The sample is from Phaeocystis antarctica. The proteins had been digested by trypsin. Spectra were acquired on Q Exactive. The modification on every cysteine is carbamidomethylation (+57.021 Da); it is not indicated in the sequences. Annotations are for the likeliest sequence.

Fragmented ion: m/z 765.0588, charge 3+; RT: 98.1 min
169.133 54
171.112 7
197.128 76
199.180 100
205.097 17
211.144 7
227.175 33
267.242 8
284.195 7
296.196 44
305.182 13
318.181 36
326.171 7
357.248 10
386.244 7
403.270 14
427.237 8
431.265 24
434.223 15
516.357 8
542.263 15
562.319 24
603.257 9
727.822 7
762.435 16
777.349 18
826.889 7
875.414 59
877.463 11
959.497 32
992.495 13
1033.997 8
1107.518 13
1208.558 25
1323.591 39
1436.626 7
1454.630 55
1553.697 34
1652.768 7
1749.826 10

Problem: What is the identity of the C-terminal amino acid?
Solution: Lysine, i.e. K.

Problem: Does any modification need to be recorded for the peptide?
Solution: The answer is no.

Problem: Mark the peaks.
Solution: 305.18 is y_3 +GTK, 434.22 is y_4 +E, 562.32 is y_5 +K, 762.44 is y_7 +SI, 877.46 is y_8 +D, 992.50 is y_9 +D, 1107.52 is y_10 +D, 1208.56 is y_11 +T, 1323.59 is y_12 +D, 1454.63 is y_13 +M, 727.82 is y_13^2, 1553.70 is y_14 +V, 777.35 is y_14^2, 1652.77 is y_15 +V, 826.89 is y_15^2, 1749.83 is y_16 +P, 875.41 is y_16^2, 1034.00 is y_19^2 +FGL, 227.18 is b_2 +LI, 431.27 is b_4 +FG, 1436.63 is y_13-H2O, 199.18 is a_2, 403.27 is a_4, 169.13 is int(PV-CO), 171.11 is int(GL), 197.13 is int(PV), 205.10 is int(FG), 211.14 is int(LP), 296.20 is int(PVV), 318.18 is int(IFG), 427.24 is int(PVVM), 542.26 is int(PVVMD)

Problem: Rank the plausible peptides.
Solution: LIFGLPVVMDTDDDSIKEGTK (0.99)